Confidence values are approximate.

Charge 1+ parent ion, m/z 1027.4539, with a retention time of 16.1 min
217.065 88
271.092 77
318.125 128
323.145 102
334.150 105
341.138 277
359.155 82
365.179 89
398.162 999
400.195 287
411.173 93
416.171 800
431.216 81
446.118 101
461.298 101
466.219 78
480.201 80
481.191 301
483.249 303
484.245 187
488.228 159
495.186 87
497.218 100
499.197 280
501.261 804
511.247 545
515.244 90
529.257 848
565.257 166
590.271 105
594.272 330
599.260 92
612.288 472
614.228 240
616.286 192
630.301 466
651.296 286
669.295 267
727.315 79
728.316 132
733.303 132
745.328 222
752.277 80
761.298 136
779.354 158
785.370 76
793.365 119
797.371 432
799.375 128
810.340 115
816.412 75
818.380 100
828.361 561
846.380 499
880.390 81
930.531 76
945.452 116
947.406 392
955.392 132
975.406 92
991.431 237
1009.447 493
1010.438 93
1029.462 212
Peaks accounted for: 398.162 -> y3 +DTY, 499.197 -> y4 +T, 612.288 -> y5 +I, 669.295 -> y6 +G, 797.371 -> y7 +Q, 359.155 -> b3 +ETQ, 416.171 -> b4 +G, 529.257 -> b5 +I, 630.301 -> b6 +T, 745.328 -> b7 +D, 846.380 -> b8 +T, 481.191 -> y4-H2O, 594.272 -> y5-H2O, 651.296 -> y6-H2O, 779.354 -> y7-H2O, 880.390 -> y8-H2O, 511.247 -> b5-H2O, 727.315 -> b7-H2O, 728.316 -> b7-NH3, 828.361 -> b8-H2O, 501.261 -> a5, 818.380 -> a8, 1009.447 -> precursor-H2O, 1010.438 -> precursor-NH3, 318.125 -> internal TDT, 431.216 -> internal ITDT
First choice: ETQGITDTY (confidence 99%)
Elemental formula: C43H66N10O19
Backbone bonds with an ion: 7 of 8
Organism: Homo sapiens
Residues whose order the peaks leave open: E1-T2

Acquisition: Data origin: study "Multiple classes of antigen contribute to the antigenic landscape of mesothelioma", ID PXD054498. Taxon: Homo sapiens. The sample: material: pleural effusion cells; clinical group: epithelioid malignant pleural mesothelioma; extract: HLA class I peptides (W6/32 immunoprecipitation). Note that the peptides were measured with no protease digestion. Mass spectrometer used: Bruker Daltonics timsTOF series.